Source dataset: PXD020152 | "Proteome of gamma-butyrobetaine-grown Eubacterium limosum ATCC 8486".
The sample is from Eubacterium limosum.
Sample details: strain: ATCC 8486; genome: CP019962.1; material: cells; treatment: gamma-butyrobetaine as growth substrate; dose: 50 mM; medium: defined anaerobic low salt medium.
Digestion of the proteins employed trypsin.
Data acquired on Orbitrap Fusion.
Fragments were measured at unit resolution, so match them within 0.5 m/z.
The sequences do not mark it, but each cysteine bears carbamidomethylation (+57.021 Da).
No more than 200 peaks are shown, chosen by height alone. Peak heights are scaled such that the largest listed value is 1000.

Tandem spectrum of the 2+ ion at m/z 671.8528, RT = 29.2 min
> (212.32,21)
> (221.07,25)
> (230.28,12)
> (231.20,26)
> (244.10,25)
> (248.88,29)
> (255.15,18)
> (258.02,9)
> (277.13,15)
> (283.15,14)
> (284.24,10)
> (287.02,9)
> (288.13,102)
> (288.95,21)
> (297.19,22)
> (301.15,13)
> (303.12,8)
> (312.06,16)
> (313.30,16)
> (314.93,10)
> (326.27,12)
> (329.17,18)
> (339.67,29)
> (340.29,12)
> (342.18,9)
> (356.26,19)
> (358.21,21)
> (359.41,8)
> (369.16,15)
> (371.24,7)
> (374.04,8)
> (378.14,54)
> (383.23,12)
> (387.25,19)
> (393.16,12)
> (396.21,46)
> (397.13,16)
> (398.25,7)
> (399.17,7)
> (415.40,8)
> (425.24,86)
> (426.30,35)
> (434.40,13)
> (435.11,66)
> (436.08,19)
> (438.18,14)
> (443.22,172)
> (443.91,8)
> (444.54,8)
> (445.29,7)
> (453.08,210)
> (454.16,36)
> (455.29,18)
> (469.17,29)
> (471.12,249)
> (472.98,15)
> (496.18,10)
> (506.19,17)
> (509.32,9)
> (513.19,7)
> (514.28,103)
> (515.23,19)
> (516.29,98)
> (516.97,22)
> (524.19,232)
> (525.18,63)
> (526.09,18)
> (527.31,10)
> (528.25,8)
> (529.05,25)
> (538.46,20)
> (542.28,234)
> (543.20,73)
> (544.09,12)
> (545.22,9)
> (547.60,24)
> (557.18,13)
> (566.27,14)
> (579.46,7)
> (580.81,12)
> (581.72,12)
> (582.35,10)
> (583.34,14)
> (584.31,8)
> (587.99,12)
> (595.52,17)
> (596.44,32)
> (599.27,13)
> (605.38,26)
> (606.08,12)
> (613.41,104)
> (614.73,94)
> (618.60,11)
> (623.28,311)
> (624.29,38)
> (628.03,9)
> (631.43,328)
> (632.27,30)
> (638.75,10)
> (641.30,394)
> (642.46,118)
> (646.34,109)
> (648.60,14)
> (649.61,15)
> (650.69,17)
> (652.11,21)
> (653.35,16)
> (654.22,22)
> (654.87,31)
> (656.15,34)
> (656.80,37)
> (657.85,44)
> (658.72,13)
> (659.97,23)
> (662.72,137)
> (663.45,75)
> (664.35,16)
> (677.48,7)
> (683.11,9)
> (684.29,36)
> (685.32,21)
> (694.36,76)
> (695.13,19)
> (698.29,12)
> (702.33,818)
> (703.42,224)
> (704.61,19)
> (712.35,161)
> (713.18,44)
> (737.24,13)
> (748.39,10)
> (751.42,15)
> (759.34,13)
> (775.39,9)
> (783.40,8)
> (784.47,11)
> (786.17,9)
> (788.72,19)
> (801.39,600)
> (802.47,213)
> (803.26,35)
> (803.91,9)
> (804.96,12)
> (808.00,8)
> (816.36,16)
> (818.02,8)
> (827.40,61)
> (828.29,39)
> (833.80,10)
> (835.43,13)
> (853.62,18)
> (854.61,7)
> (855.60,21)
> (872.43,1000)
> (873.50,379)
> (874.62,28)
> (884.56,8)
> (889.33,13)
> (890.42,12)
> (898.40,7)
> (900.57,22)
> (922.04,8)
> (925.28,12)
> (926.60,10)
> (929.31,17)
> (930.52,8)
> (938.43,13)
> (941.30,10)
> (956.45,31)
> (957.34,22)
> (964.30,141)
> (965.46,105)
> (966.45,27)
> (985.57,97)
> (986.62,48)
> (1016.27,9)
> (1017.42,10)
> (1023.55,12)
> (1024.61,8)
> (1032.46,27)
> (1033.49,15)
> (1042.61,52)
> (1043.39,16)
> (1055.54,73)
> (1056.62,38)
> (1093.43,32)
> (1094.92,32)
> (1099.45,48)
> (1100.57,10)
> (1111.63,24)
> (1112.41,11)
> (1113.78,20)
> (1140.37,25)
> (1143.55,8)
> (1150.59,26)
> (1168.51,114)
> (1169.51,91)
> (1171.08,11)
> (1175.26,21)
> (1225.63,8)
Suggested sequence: GGEGGIAVAN(+0.98)EVIR
Reliability: confident, 99%
Precursor mass error: +1.6 ppm; Bond coverage: 12 of 13; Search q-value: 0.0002; Observed mass: 1341.691 Da; Order not shown by the fragments: none
Peak assignments: 288.13 = y2; 516.29 = y4; 631.43 = y5; 702.33 = y6; 801.39 = y7; 872.43 = y8; 985.57 = y9; 1042.61 = y10; 614.73 = y12++; 244.10 = b3; 358.21 = b5; 471.12 = b6; 542.28 = b7; 641.30 = b8; 712.35 = b9; 827.40 = b10; 956.45 = b11; 1055.54 = b12; 1168.51 = b13; 453.08 = b6-H2O; 524.19 = b7-H2O; 623.28 = b8-H2O; 694.36 = b9-H2O; 1150.59 = b13-H2O; 443.22 = a6; 662.72 = precursor-H2O++; 525.18 = b7-H2O isotope; 543.20 = b7 isotope; 624.29 = b8-H2O isotope; 632.27 = y5 isotope; 642.46 = b8 isotope; 703.42 = y6 isotope; 713.18 = b9 isotope; 802.47 = y7 isotope; 828.29 = b10 isotope; 873.50 = y8 isotope; 957.34 = b11 isotope; 986.62 = y9 isotope; 1056.62 = b12 isotope; 1169.51 = b13 isotope